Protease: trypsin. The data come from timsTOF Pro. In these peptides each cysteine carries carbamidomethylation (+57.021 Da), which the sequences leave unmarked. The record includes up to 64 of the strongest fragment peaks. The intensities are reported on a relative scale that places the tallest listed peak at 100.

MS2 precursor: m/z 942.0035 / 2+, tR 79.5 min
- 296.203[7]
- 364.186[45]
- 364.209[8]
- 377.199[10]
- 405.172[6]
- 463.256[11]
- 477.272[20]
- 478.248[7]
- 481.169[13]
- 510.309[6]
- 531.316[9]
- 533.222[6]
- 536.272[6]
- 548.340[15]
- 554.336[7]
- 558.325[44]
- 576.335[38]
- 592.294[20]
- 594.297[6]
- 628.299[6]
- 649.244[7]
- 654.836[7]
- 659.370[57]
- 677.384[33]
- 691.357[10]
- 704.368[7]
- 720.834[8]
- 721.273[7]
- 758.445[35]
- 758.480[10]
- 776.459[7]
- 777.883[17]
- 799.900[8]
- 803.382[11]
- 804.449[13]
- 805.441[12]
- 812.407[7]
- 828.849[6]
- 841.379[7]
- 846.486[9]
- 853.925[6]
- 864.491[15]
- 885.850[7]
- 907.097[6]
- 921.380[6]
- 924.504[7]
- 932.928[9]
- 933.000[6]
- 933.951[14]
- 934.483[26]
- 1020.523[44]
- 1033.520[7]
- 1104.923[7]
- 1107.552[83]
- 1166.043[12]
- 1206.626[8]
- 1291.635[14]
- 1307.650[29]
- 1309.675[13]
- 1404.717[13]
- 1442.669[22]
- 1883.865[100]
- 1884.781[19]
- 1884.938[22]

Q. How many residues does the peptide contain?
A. Residues: 18.

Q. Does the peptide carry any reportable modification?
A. No reportable modification.

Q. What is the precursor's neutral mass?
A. The value is 1881.992 Da, the product of (m/z − 1.00728) and 2.

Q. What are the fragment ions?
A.
* 377.20 = y3
* 478.25 = y4
* 592.29 = y6
* 691.36 = y7
* 804.45 = y8
* 1020.52 = y10
* 1107.55 = y11
* 1206.63 = y12
* 1307.65 = y13
* 364.19 = b3
* 477.27 = b4
* 576.34 = b5
* 677.38 = b6
* 776.46 = b7
* 558.33 = b5-H2O
* 659.37 = b6-H2O
* 758.45 = b7-H2O
* 548.34 = a5
* 933.00 = p-H2O(2+)

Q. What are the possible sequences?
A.
- SIYLVTVSSELVGGTTEK - 99%